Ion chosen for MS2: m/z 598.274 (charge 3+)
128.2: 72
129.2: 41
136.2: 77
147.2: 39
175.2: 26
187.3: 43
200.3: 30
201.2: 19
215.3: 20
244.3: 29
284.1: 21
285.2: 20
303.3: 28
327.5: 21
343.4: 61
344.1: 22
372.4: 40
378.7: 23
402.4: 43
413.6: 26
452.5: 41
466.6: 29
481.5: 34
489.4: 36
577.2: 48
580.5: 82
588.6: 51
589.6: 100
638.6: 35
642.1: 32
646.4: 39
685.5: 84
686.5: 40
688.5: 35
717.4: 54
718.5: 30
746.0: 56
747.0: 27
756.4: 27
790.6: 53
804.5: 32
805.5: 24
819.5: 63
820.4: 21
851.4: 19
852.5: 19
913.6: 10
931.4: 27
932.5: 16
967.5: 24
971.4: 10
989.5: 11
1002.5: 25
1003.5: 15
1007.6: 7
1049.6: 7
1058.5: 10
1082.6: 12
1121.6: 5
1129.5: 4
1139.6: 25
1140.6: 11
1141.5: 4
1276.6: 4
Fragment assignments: 147.2 = y1, 303.3 = y3, 402.4 = y4, 646.4 = y6, 717.4 = y7, 804.5 = y8, 967.5 = y9, 1082.6 = y10, 1139.6 = y11, 688.5 = y13^2+, 819.5 = y15^2+, 413.6 = b7^2+, 989.5 = b8, 1121.6 = y11-H2O, 971.4 = b8-H2O, 1058.5 = b9-H2O, 1129.5 = b10-H2O, 128.2 = a1, 638.6 = b11^2+ or y12^2+, 746.0 = y14^2+ or b13^2+, 136.2 = Imm-Y, 718.5 = y7 isotope, 1140.6 = y11 isotope
Assignment: [Acetyl]-LM[Oxidation]DVHGDYSAEDVGVK
Conf.: likely

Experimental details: The sample material stems from Arabidopsis thaliana. Affinity purification-mass spectrometry was used to identify proteins interacting with the Arabidopsis histone H3K4 methyltransferase SDG2 and the COMPASS-like subunit S2Lb. Immunoprecipitates from myc-SDG2 and S2Lb-GFP expressing seedlings were compared with wild-type seedling controls across biological replicates. The sample: material: seedlings; time: 10 days old. The protease used was trypsin. Mass spectrometer used: Orbitrap Fusion. The fragment scans are low resolution (about ±0.5 m/z).